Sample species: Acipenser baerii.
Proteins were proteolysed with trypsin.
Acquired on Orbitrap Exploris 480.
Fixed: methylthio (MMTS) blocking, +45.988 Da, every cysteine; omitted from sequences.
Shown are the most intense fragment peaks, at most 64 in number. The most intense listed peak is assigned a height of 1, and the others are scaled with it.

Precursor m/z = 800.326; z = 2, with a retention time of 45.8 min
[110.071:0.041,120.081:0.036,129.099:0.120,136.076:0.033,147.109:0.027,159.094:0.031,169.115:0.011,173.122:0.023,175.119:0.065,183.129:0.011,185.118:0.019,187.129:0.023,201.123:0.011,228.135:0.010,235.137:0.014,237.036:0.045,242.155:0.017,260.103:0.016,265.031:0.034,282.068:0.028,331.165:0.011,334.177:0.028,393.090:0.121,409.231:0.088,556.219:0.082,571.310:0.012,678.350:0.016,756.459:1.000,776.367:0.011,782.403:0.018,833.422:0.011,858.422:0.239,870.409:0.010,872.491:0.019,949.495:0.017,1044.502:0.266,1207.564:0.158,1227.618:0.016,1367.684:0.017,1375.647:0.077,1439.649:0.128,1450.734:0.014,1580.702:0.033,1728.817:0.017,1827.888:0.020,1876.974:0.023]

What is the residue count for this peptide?
Residues: 12.

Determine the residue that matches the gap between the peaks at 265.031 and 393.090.
The interval measures 128.059 and matches glutamine (Q), residue mass 128.059.

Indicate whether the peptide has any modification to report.
No, there is none to report.

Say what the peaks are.
1044.502 -> y8, 858.422 -> y7, 1207.564 -> y9, 393.090 -> b3, 409.231 -> y3, 175.119 -> y1, 237.036 -> a2, 110.071 -> immonium H, 120.081 -> immonium F, 265.031 -> b2, 136.076 -> immonium Y, 159.094 -> immonium W

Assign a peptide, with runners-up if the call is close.
* DCQYWTSNFPHR (almost certain, 99%)

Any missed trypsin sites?
There are none.

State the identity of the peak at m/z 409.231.
It is y3 at m/z 409.231: the last 3 residues (PHR), charge 1+.

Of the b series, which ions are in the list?
b2 and b3.